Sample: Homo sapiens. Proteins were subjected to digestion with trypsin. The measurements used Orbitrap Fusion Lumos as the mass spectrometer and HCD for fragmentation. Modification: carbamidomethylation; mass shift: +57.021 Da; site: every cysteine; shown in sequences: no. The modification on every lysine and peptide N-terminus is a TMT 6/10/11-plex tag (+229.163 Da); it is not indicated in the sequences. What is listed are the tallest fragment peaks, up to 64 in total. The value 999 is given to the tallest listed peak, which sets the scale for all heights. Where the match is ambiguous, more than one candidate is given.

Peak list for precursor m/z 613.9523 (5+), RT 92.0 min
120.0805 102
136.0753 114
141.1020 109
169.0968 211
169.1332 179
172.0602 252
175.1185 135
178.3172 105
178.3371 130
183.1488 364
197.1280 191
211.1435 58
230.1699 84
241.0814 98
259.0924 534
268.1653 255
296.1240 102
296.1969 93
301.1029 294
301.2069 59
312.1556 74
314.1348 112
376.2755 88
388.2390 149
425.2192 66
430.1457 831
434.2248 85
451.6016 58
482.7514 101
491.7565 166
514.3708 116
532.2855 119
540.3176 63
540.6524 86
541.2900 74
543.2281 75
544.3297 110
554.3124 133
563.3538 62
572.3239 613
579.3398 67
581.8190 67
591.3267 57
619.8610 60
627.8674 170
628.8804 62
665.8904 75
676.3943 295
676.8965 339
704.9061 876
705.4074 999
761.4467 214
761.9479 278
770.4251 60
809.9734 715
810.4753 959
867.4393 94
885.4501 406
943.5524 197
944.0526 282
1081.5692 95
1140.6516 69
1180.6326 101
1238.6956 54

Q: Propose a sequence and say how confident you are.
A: ASPSPTDPVVPAVPIGPPPAGFRDILLR
ID confidence: very strong, 99%

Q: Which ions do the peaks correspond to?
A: 705.41 = y13²⁺ M+1 | 810.48 = y15²⁺ M+1 | 704.91 = y13²⁺ | 809.97 = y15²⁺ | 572.32 = b4 | 885.45 = b7 | 676.90 = y12²⁺ M+1 | 676.39 = y12²⁺ | 944.05 = y18²⁺ M+1 | 761.95 = y14²⁺ M+1 | 268.17 = int VPA | 761.45 = y14²⁺ | 943.55 = y18²⁺ | 627.87 = y11²⁺ | 388.24 = b2 | 175.12 = y1 | 554.31 = b4-H2O | 532.29 = int FRDI | 514.37 = y4 | 314.13 = int PTD | 544.33 = a4 | 120.08 = immonium F | 296.12 = int PTD-H2O | 1180.63 = b10 | 1081.57 = b9 | 867.44 = b7-H2O | 296.20 = int PVV | 540.65 = y15³⁺ M+1 | 230.17 = intact tag | 312.16 = int DPV | 1140.65 = y10-NH3 | 579.34 = y10²⁺ | 540.32 = y15³⁺ | 563.35 = int PVVPAV | 770.43 = b6 | 301.21 = b1 | 1238.70 = y24-H2O²⁺

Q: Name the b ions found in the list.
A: b1, b2, b4, b6, b7, b9 and b10.